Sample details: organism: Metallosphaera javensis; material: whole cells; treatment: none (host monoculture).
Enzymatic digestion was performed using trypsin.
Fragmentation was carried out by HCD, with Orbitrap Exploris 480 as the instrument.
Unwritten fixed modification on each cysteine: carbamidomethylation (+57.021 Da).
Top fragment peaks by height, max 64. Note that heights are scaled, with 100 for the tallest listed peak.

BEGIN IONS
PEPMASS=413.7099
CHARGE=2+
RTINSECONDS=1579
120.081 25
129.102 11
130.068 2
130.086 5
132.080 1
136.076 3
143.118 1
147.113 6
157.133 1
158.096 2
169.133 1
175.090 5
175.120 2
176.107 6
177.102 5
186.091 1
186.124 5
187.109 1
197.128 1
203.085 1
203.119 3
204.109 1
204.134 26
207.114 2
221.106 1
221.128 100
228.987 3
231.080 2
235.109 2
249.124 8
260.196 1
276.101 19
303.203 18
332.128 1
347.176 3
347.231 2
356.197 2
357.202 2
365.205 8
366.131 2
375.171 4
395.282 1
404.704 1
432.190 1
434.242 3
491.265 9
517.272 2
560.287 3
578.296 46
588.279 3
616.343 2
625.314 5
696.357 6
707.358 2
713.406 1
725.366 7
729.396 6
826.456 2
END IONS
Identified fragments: a(2) at 221.128; y(6) at 578.296; y(2) at 204.134; imm(F) at 120.081; internal-SGM at 276.101; y(3) at 303.203; y(1)-18 at 129.102; y(5) at 491.265; b(2) at 249.124; y(7) at 725.366; y(1) at 147.113; y(2)-18 at 186.124; y(1)-17 at 130.086; b(4)-18 at 375.171; y(4) at 434.242; y(6)-18 at 560.287; internal-FS-28 at 207.114; internal-FS at 235.109; y(7)-18 at 707.358; y(2)-17 at 187.109; p-18^2 at 404.704
ID: TFSGMVGK
Estimated probability: 99%
Other candidates: none
Theoretical neutral mass: 825.4055 Da
Error: -0.3 ppm
Explained intensity: 76%
Bond coverage: 7 of 7
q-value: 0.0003
Residues whose order the peaks leave open: none